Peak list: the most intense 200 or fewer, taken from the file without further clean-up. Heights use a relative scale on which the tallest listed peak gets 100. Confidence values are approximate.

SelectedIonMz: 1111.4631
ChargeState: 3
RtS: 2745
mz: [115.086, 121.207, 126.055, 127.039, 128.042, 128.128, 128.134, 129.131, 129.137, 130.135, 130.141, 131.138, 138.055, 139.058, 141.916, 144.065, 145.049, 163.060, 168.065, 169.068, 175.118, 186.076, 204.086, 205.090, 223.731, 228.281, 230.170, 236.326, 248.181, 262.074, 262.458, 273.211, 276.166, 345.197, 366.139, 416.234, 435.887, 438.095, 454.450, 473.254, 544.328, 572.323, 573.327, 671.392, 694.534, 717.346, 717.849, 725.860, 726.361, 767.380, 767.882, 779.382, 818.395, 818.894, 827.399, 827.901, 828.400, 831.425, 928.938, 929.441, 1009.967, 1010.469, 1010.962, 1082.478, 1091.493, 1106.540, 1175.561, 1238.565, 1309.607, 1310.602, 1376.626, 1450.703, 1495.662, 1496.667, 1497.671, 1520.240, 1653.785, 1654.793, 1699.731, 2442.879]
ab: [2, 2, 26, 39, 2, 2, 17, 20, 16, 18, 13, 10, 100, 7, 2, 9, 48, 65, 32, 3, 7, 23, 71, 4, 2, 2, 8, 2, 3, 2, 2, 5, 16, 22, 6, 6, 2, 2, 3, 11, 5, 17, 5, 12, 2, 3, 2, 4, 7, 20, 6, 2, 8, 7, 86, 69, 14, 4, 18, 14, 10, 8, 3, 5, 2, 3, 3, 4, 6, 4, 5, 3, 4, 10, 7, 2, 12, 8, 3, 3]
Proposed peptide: [TMT6plex]-DAGVVC[Carbamidomethyl]TNETR carrying about 1882 Da of N-glycan of unsettled composition [probable]
Fragment matches: [(128.128, "tag reporter"), (128.134, "tag reporter"), (129.131, "tag reporter"), (129.137, "tag reporter"), (130.135, "tag reporter"), (130.141, "tag reporter"), (131.138, "tag reporter"), (138.055, "oxonium HexNAc fragment"), (139.058, "oxonium HexNAc fragment isotope"), (144.065, "oxonium HexNAc fragment"), (168.065, "oxonium HexNAc-2H2O"), (169.068, "oxonium HexNAc-2H2O isotope"), (175.118, "y1"), (186.076, "oxonium HexNAc-H2O"), (204.086, "oxonium HexNAc"), (205.090, "oxonium HexNAc isotope"), (230.170, "tag ion"), (276.166, "y2"), (345.197, "b1"), (366.139, "oxonium HexHexNAc"), (416.234, "b2"), (473.254, "b3"), (544.328, "a4"), (572.323, "b4"), (573.327, "b4 isotope"), (671.392, "b5"), (725.860, "Y0 2+"), (827.399, "Y1 2+"), (827.901, "Y1 2+ isotope"), (828.400, "Y1 2+ 2nd isotope"), (831.425, "b6"), (928.938, "Y2 2+"), (929.441, "Y2 2+ isotope"), (1009.967, "Y3 2+"), (1010.469, "Y3 2+ isotope"), (1010.962, "Y3 2+ 2nd isotope"), (1175.561, "b9"), (1450.703, "Y0"), (1653.785, "Y1"), (1654.793, "Y1 isotope")]

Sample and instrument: The biological material was derived from Homo sapiens. Digestion of the proteins employed trypsin. Instrument of acquisition: Q Exactive.